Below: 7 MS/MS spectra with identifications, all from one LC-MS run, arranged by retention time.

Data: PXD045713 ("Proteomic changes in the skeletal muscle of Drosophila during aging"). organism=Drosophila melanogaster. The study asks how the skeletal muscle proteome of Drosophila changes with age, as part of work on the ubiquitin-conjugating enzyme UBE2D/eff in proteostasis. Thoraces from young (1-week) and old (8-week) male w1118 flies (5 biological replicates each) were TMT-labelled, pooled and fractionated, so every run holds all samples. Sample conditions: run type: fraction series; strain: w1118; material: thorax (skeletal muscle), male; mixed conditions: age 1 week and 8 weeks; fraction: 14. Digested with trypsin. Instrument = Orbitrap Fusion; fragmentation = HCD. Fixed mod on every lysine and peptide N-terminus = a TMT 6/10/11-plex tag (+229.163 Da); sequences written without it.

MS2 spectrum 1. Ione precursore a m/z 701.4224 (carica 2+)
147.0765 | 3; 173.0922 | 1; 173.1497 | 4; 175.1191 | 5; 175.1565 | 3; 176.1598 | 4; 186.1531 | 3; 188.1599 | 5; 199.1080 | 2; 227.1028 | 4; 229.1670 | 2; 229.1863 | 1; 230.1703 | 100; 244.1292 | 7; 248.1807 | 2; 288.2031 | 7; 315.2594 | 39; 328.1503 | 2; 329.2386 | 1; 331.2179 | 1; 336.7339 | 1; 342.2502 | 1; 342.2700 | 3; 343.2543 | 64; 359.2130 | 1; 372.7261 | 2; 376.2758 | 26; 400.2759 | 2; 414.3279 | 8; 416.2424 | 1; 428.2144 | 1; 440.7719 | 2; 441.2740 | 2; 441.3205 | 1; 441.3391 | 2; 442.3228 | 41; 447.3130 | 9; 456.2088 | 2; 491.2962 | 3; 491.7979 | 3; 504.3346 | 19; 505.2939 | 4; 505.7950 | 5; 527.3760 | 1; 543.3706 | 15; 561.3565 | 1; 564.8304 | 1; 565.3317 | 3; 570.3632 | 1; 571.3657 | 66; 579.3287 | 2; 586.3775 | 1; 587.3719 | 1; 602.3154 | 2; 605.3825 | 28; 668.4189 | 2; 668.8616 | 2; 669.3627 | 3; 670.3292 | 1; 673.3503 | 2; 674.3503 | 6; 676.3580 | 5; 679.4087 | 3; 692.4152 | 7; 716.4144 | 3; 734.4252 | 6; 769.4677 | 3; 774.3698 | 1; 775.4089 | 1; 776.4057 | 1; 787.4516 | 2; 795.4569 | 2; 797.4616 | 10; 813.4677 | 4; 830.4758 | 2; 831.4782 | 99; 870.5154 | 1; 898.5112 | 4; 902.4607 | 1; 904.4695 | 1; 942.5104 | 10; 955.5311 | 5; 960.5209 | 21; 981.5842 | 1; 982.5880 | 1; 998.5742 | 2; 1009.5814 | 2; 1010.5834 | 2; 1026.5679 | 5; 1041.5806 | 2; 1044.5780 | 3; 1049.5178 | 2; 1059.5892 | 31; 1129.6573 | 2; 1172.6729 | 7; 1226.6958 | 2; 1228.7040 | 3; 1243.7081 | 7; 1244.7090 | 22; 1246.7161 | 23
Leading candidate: IVEPETGAK 0.99
Modified residues: only the fixed ones; Source protein: Lon protease homolog, mitochondrial (Lon, Q7KUT2); Organism: Drosophila melanogaster; Precursor neutral mass: 1400.830 Da
Explained peaks: 199.1080 (int. EP-CO), 227.1028 (int. EP), 230.1703 (intact tag), 315.2594 (a1+), 328.1503 (int. PET), 343.2543 (b1+), 376.2758 (y1+), 414.3279 (a2+), 416.2424 (y6++), 442.3228 (b2+), 447.3130 (y2+), 456.2088 (int. PETGA), 504.3346 (y3+), 543.3706 (a3+), 571.3657 (b3+), 587.3719 (y4-H2O+), 605.3825 (y4+), 668.4189 (b4+), 692.4152 (parent-H2O++), 716.4144 (y5-H2O+), 734.4252 (y5+), 769.4677 (a5+), 797.4616 (b5+), 813.4677 (y6-H2O+), 831.4782 (y6+), 870.5154 (a6+), 898.5112 (b6+), 942.5104 (y7-H2O+), 955.5311 (b7+), 960.5209 (y7+), 998.5742 (a8+), 1026.5679 (b8+), 1041.5806 (y8-H2O+), 1059.5892 (y8+)

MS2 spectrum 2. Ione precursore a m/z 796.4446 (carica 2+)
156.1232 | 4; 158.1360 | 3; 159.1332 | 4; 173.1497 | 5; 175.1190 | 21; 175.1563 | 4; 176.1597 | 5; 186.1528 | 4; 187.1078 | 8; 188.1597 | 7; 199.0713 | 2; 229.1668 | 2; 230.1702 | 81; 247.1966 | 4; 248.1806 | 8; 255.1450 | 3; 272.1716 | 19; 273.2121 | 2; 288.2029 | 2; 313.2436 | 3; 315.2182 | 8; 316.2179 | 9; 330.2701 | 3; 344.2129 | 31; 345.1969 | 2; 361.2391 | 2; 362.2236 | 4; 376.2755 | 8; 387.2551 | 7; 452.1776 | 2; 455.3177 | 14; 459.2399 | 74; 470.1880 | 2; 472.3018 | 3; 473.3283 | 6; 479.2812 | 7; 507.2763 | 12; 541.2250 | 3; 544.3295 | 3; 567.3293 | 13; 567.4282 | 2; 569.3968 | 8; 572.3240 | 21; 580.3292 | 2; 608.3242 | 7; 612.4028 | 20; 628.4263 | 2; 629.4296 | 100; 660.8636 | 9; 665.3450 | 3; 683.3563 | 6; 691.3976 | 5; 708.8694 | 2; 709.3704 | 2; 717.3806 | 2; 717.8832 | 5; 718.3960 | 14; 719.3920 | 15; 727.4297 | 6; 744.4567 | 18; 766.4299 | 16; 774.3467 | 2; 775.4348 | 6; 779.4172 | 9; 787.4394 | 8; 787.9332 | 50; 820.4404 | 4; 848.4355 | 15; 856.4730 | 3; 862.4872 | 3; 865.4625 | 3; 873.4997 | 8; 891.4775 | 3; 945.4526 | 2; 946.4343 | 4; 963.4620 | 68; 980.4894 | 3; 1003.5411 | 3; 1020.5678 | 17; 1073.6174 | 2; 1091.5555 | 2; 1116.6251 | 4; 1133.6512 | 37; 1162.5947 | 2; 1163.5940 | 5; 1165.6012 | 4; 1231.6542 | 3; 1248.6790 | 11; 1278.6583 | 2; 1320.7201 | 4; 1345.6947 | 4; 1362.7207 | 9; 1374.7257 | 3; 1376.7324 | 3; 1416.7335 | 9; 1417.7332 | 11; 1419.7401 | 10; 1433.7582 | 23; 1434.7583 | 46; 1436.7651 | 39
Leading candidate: NDLFEDKPR 0.99
Modified residues: only the fixed ones; Source protein: Hsc70Cb, isoform G (Hsp110, M9MSL3); Organism: Drosophila melanogaster; Precursor neutral mass: 1590.875 Da
Explained peaks: 175.1190 (y1+), 230.1702 (intact tag), 255.1450 (y2-NH3+), 272.1716 (y2+), 316.2179 (a1+), 344.2129 (b1+), 455.3177 (int. KP), 459.2399 (b2+), 544.3295 (a3+), 567.3293 (y7++), 572.3240 (b3+), 612.4028 (y3-NH3+), 629.4296 (y3+), 660.8636 (b7++), 691.3976 (a4+), 719.3920 (b4+), 727.4297 (y4-NH3+), 744.4567 (y4+), 787.4394 (parent-H2O++), 787.9332 (parent-NH3++), 820.4404 (a5+), 848.4355 (b5+), 856.4730 (y5-NH3+), 873.4997 (y5+), 945.4526 (b6-H2O+), 946.4343 (b6-NH3+), 963.4620 (b6+), 1003.5411 (y6-NH3+), 1020.5678 (y6+), 1116.6251 (y7-NH3+), 1133.6512 (y7+), 1231.6542 (y8-NH3+), 1248.6790 (y8+), 1320.7201 (b7+)

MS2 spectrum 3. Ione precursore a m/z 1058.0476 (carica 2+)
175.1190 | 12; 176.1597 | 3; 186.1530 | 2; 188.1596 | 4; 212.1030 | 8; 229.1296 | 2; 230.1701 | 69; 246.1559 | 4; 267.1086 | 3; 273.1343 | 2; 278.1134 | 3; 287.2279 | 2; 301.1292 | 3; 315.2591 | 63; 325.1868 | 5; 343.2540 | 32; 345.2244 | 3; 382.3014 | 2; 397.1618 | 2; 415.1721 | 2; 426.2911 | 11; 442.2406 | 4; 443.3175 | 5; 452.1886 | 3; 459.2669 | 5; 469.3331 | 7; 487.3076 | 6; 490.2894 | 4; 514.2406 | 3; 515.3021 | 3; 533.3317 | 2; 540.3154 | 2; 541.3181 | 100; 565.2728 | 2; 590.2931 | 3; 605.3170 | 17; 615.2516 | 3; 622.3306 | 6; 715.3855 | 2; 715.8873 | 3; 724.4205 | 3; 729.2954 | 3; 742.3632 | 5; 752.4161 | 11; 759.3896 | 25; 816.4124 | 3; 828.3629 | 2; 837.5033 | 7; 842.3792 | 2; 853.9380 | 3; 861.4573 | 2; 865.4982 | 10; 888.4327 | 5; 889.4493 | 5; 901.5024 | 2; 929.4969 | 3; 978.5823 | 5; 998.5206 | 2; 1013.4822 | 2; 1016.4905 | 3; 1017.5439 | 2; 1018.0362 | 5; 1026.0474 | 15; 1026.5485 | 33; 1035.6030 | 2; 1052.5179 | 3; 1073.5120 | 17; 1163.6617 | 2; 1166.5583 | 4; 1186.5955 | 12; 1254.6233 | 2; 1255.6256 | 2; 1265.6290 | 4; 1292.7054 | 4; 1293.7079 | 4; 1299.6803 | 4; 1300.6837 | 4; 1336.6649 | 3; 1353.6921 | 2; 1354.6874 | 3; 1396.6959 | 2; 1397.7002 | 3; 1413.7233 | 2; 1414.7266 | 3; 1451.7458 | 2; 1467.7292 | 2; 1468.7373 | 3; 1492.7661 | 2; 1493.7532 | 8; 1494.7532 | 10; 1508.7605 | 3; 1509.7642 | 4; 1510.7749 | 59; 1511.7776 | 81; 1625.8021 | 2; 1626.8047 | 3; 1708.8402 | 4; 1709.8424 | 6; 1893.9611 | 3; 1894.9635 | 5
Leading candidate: IM[Oxidation]DPNIIGQEHYNVAR 0.99
Modified residues: oxidation on M2; Precursor neutral mass: 2114.081 Da
Explained peaks: 175.1190 (y1+), 229.1296 (y2-NH3+), 230.1701 (intact tag), 246.1559 (y2+), 315.2591 (a1+), 325.1868 (int. PNI), 343.2540 (b1+), 345.2244 (y3+), 415.1721 (int. HYN), 426.2911 (b2-CH4SO+), 442.2406 (y4-NH3+), 452.1886 (int. GQEH), 459.2669 (y4+), 490.2894 (b2+), 514.2406 (int. HYNV), 541.3181 (b3-CH4SO+), 605.3170 (b3+), 622.3306 (y5+), 742.3632 (y6-NH3+), 752.4161 (b5-CH4SO+), 759.3896 (y6+), 816.4124 (b5+), 865.4982 (b6-CH4SO+), 888.4327 (y7+), 901.5024 (a6+), 929.4969 (b6+), 978.5823 (b7-CH4SO+), 1016.4905 (y8+), 1026.0474 (parent-CH4SO++), 1026.5485 (parent-CH4SO++ isotope), 1035.6030 (b8-CH4SO+), 1073.5120 (y9+), 1163.6617 (b9-CH4SO+), 1186.5955 (y10+), 1292.7054 (b10-CH4SO+), 1293.7079 (b10-CH4SO+ isotope), 1299.6803 (y11+), 1300.6837 (y11+ isotope), 1396.6959 (y12-NH3+), 1397.7002 (y12-NH3+ isotope), 1413.7233 (y12+), 1414.7266 (y12+ isotope), 1492.7661 (y13-H2O+), 1493.7532 (b11+), 1494.7532 (b11+ isotope), 1510.7749 (y13+), 1511.7776 (y13+ isotope), 1625.8021 (y14+), 1626.8047 (y14+ isotope), 1708.8402 (y15-CH4SO+), 1709.8424 (y15-CH4SO+ isotope)

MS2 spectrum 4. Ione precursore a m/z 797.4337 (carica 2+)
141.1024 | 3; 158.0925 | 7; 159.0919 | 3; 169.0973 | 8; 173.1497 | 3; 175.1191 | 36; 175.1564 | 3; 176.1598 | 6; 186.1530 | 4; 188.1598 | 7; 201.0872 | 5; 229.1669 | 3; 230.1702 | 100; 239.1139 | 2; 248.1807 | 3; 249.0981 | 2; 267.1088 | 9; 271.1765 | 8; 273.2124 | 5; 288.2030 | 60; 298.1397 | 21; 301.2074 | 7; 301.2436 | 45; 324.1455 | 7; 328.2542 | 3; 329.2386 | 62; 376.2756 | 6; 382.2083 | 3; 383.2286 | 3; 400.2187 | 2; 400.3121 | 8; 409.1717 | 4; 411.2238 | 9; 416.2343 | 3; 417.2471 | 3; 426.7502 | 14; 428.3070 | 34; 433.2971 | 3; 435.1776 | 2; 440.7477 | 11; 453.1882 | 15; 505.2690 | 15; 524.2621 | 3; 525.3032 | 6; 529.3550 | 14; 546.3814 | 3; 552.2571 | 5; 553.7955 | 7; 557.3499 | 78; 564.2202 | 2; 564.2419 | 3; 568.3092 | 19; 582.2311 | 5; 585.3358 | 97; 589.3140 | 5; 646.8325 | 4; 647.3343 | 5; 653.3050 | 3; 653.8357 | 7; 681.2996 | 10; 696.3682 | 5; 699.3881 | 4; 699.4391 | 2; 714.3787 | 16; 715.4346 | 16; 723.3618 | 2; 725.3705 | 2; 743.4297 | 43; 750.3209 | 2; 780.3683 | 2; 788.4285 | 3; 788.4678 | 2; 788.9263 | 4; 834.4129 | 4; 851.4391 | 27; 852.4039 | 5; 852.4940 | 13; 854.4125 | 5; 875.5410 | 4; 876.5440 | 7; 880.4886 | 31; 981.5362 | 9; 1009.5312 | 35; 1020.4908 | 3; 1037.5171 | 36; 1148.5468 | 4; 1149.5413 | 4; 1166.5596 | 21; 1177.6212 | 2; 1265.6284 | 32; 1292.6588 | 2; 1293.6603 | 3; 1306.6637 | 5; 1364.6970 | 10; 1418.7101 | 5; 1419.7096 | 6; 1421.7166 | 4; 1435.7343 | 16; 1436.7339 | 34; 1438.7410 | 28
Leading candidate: VVEWHEPAELR 0.99
Modified residues: only the fixed ones; Source protein: Black, isoform A (Adc, Q24062); Organism: Drosophila melanogaster; Precursor neutral mass: 1592.853 Da
Explained peaks: 141.1024 (int. PA-CO), 158.0925 (y1-NH3+), 159.0919 (immonium W), 169.0973 (int. PA), 175.1191 (y1+), 201.0872 (int. AE), 230.1702 (intact tag), 239.1139 (int. HE-CO), 249.0981 (int. HE-H2O), 267.1088 (int. HE), 271.1765 (y2-NH3+), 288.2030 (y2+), 298.1397 (int. EPA), 301.2436 (a1+), 324.1455 (int. WH), 329.2386 (b1+), 400.2187 (y3-NH3+), 400.3121 (a2+), 411.2238 (int. PAEL), 417.2471 (y3+), 428.3070 (b2+), 435.1776 (int. EWH-H2O), 440.7477 (b5++), 453.1882 (int. EWH), 505.2690 (b6++), 529.3550 (a3+), 552.2571 (int. VEWH), 553.7955 (b7++), 557.3499 (b3+), 568.3092 (y5-NH3+), 582.2311 (int. EWHE), 585.3358 (y5+), 589.3140 (b8++), 653.8357 (b9++), 696.3682 (y6-H2O+), 714.3787 (y6+), 715.4346 (a4+), 743.4297 (b4+), 788.4285 (parent-H2O++), 788.9263 (parent-NH3++), 834.4129 (y7-NH3+), 851.4391 (y7+), 852.4940 (a5+), 880.4886 (b5+), 981.5362 (a6+), 1009.5312 (b6+), 1020.4908 (y8-NH3+), 1037.5171 (y8+), 1148.5468 (y9-H2O+), 1149.5413 (y9-NH3+), 1166.5596 (y9+), 1177.6212 (b8+), 1265.6284 (y10+), 1306.6637 (b9+)

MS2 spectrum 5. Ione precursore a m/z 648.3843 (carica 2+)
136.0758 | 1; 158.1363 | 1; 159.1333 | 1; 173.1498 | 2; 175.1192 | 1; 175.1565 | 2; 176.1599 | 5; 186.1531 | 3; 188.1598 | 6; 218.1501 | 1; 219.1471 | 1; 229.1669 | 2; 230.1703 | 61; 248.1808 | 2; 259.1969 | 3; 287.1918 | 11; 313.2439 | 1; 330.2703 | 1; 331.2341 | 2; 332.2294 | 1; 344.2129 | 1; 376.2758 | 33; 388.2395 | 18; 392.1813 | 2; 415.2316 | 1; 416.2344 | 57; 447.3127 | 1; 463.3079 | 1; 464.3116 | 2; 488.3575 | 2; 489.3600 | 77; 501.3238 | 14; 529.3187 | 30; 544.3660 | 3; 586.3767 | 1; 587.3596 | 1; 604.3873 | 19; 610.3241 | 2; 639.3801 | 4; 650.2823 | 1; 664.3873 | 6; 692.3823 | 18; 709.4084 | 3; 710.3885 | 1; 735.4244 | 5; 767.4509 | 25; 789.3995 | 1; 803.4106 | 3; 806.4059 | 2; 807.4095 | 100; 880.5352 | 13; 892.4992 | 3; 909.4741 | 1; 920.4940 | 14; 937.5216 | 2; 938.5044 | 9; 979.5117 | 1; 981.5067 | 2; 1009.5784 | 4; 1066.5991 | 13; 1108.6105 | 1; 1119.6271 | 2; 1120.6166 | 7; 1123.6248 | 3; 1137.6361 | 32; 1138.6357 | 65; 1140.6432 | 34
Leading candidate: GELYDLK 0.99
Modified residues: only the fixed ones; Precursor neutral mass: 1294.754 Da
Explained peaks: 136.0758 (immonium Y), 230.1703 (intact tag), 259.1969 (a1+), 287.1918 (b1+), 376.2758 (y1+), 388.2395 (a2+), 392.1813 (int. LYD), 416.2344 (b2+), 489.3600 (y2+), 501.3238 (a3+), 529.3187 (b3+), 586.3767 (y3-H2O+), 587.3596 (y3-NH3+), 604.3873 (y3+), 639.3801 (parent-H2O++), 664.3873 (a4+), 692.3823 (b4+), 767.4509 (y4+), 789.3995 (b5-H2O+), 807.4095 (b5+), 880.5352 (y5+), 892.4992 (a6+), 920.4940 (b6+), 1009.5784 (y6+)

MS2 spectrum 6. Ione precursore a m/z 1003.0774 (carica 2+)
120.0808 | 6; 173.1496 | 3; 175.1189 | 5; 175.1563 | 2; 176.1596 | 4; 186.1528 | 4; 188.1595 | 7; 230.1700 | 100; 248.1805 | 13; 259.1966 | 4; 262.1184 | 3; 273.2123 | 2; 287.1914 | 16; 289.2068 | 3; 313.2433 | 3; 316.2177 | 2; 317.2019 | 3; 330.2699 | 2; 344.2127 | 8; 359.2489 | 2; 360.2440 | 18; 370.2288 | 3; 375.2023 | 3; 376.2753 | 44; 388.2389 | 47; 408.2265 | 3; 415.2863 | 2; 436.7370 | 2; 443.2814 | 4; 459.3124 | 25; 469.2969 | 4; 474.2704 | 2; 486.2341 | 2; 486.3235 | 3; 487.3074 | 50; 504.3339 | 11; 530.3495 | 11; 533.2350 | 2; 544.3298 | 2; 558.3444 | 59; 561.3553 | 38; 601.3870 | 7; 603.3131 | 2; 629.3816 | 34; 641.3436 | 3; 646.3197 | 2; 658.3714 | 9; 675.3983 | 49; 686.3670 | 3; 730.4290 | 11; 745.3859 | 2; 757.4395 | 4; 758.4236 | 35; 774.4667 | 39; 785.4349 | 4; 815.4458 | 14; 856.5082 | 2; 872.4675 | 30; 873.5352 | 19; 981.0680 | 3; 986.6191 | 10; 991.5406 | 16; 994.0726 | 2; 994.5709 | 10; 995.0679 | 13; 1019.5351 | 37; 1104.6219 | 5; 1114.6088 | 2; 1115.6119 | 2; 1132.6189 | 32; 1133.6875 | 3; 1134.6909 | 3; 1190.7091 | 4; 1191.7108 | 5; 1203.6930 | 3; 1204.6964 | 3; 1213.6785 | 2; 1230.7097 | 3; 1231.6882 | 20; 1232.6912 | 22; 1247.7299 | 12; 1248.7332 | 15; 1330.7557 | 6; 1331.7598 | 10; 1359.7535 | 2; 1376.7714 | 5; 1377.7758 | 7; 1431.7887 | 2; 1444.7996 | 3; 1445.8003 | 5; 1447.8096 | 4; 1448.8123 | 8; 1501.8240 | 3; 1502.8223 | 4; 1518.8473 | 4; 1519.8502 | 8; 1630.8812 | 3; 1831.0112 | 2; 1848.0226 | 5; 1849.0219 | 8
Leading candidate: GTVAAEGGFLVVNGQK 0.99
Modified residues: only the fixed ones; Precursor neutral mass: 2004.140 Da
Explained peaks: 120.0808 (immonium F), 230.1700 (intact tag), 259.1966 (a1+), 262.1184 (int. GGF), 287.1914 (b1+), 359.2489 (y1-NH3+), 360.2440 (a2+), 370.2288 (b2-H2O+), 375.2023 (int. GGFL), 376.2753 (y1+), 388.2389 (b2+), 459.3124 (a3+), 469.2969 (b3-H2O+), 486.3235 (y2-H2O+), 487.3074 (b3+), 504.3339 (y2+), 530.3495 (a4+), 544.3298 (y3-NH3+), 558.3444 (b4+), 561.3553 (y3+), 601.3870 (a5+), 629.3816 (b5+), 658.3714 (y4-NH3+), 675.3983 (y4+), 730.4290 (a6+), 757.4395 (y5-NH3+), 758.4236 (b6+), 774.4667 (y5+), 815.4458 (b7+), 856.5082 (y6-NH3+), 872.4675 (b8+), 873.5352 (y6+), 986.6191 (y7+), 991.5406 (a9+), 994.0726 (parent-H2O++), 994.5709 (parent-NH3++), 995.0679 (parent-NH3++ isotope), 1019.5351 (b9+), 1104.6219 (a10+), 1114.6088 (b10-H2O+), 1115.6119 (b10-H2O+ isotope), 1132.6189 (b10+), 1133.6875 (y8+), 1134.6909 (y8+ isotope), 1190.7091 (y9+), 1191.7108 (y9+ isotope), 1203.6930 (a11+), 1204.6964 (a11+ isotope), 1213.6785 (b11-H2O+), 1230.7097 (y10-NH3+), 1231.6882 (b11+), 1232.6912 (b11+ isotope), 1247.7299 (y10+), 1248.7332 (y10+ isotope), 1330.7557 (b12+), 1331.7598 (b12+ isotope), 1359.7535 (y11-NH3+), 1376.7714 (y11+), 1377.7758 (y11+ isotope), 1444.7996 (b13+), 1445.8003 (b13+ isotope), 1447.8096 (y12+), 1501.8240 (b14+), 1502.8223 (b14+ isotope), 1518.8473 (y13+)

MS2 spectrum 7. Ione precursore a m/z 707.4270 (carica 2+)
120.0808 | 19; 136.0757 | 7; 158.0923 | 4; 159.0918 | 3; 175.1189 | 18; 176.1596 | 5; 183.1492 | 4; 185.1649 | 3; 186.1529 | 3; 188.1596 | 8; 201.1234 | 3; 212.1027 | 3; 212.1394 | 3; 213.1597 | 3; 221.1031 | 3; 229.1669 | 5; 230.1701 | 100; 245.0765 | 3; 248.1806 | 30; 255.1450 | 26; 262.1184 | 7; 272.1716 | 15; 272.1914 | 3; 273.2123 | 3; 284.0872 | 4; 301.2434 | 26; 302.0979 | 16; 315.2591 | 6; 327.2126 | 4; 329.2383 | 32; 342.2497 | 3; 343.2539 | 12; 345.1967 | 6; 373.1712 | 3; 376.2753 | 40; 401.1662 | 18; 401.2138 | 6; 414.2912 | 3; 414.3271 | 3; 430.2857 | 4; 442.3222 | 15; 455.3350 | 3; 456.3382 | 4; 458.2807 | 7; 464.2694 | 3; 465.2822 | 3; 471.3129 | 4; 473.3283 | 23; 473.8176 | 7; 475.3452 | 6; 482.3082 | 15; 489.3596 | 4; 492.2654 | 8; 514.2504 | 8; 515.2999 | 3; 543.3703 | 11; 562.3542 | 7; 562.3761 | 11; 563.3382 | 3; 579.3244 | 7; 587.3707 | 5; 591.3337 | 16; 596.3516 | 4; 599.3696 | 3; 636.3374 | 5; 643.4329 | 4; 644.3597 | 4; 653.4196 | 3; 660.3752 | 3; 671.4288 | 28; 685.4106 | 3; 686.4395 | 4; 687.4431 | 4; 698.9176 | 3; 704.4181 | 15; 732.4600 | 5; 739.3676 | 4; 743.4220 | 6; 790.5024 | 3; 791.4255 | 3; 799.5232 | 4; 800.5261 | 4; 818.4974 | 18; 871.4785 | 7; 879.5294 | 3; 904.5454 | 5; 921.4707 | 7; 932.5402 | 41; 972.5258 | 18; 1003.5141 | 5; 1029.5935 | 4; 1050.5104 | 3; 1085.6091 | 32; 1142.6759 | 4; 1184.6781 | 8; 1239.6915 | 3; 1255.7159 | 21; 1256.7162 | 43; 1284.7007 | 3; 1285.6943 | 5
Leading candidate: VLTQFNPLPR 0.99
Modified residues: only the fixed ones; Source protein: Inositol-1-monophosphatase (Dmel\CG9391, Q7KTW5); Organism: Drosophila melanogaster; Precursor neutral mass: 1412.839 Da
Explained peaks: 120.0808 (immonium F), 158.0923 (y1-NH3+), 175.1189 (y1+), 230.1701 (intact tag), 255.1450 (y2-NH3+), 272.1716 (y2+), 301.2434 (a1+), 329.2383 (b1+), 414.3271 (a2+), 442.3222 (b2+), 465.2822 (y4-NH3+), 482.3082 (y4+), 543.3703 (b3+), 579.3244 (y5-NH3+), 596.3516 (y5+), 643.4329 (a4+), 653.4196 (b4-H2O+), 671.4288 (b4+), 698.9176 (parent-NH3++), 743.4220 (y6+), 790.5024 (a5+), 818.4974 (b5+), 871.4785 (y7+), 904.5454 (a6+), 932.5402 (b6+), 972.5258 (y8+), 1029.5935 (b7+), 1085.6091 (y9+), 1142.6759 (b8+)